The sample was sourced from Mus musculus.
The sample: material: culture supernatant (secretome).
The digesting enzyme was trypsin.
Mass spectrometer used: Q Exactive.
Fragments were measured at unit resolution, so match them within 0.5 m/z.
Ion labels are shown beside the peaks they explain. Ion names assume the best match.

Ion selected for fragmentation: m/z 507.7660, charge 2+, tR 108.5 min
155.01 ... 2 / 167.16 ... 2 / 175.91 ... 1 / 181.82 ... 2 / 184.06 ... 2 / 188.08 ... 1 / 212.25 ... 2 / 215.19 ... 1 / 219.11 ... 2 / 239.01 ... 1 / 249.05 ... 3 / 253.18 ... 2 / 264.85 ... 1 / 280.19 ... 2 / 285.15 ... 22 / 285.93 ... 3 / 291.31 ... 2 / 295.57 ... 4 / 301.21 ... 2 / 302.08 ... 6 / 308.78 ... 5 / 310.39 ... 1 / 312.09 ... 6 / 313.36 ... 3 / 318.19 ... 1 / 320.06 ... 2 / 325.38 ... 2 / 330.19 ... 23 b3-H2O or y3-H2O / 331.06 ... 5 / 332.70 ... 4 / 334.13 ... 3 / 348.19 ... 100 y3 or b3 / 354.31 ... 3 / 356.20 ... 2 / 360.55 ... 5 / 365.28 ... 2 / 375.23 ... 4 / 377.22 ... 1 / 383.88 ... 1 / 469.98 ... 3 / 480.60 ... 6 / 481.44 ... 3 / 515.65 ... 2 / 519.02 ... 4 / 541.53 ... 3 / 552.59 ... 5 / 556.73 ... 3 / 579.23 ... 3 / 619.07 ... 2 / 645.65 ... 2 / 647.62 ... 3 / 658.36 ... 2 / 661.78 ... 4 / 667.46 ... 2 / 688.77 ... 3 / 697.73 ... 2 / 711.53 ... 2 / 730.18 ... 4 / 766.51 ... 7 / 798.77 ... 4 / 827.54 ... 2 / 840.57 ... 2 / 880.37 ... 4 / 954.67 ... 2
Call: SIFRYLES (30%)